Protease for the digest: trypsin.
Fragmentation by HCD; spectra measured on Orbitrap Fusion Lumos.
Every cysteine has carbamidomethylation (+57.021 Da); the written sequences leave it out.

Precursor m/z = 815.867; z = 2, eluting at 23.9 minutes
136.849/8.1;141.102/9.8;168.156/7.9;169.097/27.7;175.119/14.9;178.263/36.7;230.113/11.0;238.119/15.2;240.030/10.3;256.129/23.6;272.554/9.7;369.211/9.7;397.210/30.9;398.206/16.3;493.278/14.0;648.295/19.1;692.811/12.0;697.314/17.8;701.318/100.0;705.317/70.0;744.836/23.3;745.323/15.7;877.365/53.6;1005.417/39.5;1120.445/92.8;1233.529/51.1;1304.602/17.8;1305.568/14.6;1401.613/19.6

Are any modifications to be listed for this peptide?
No modification to report.

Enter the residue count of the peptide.
It contains 17 residues.

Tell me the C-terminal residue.
That is arginine (R).

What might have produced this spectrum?
AASPALDQGDGPSSSDR
ID confidence: almost certain, 99%
Could also be: none

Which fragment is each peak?
| m/z | ion |
|---|---|
| 175.119 | y1 |
| 648.295 | y6 |
| 705.317 | y7 |
| 877.365 | y9 |
| 1005.417 | y10 |
| 1120.445 | y11 |
| 1233.529 | y12 |
| 1401.613 | y14 |
| 701.318 | y14 2+ |
| 744.836 | y15 2+ |
| 230.113 | b3 |
| 398.206 | b5 |
| 692.811 | y14-NH3 2+ |
| 493.278 | b6-H2O |
| 141.102 | internal-PA-CO |
| 169.097 | internal-PA |
| 238.119 | internal-ASP-H2O |
| 256.129 | internal-ASP |
| 369.211 | internal-SPAL |
| 397.210 | internal-PALD |

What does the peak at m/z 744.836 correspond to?
It is y15 2+ at m/z 744.836: the last 15 residues (SPALDQGDGPSSSDR), charge 2+.

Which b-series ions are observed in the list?
b3 and b5.

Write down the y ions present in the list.
y1, y6, y7, y9, y10, y11, y12, y14 and y15.